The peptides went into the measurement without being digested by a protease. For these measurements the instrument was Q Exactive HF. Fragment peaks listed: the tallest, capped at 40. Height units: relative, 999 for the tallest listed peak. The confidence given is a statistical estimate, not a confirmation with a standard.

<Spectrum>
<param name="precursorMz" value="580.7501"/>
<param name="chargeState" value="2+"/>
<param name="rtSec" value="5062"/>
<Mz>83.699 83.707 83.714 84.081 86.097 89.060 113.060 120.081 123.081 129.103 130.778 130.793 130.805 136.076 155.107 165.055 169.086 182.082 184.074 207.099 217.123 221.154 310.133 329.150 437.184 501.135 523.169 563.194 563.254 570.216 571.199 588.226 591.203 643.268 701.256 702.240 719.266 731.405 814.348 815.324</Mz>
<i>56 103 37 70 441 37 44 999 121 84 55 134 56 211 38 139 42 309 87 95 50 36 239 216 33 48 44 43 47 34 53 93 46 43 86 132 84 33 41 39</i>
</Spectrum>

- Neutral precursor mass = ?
  Neutral mass = 2 × (m/z − 1.00728) = 1159.486 Da.

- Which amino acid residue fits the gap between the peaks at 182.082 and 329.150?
  The gap comes to 147.068. The residue that fits is phenylalanine (F), residue mass 147.068.

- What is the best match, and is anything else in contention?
  QTEDNMLFY
Posterior probability: 99%

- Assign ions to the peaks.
  86.097 is imm(L/I); 120.081 is imm(F); 136.076 is imm(Y); 182.082 is y1; 329.150 is y2; 570.216 is b5-H2O; 571.199 is b5-NH3; 588.226 is b5; 701.256 is b6-H2O; 702.240 is b6-NH3; 719.266 is b6; 814.348 is b7-H2O; 815.324 is b7-NH3

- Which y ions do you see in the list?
  y1 and y2.

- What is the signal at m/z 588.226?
  Assignment for m/z 588.226: b5, i.e. the first 5 residues (QTEDN), charge 1+.

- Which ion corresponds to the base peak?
  m/z 120.081: imm(F), the immonium ion of phenylalanine.

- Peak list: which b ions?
  b5 and b6.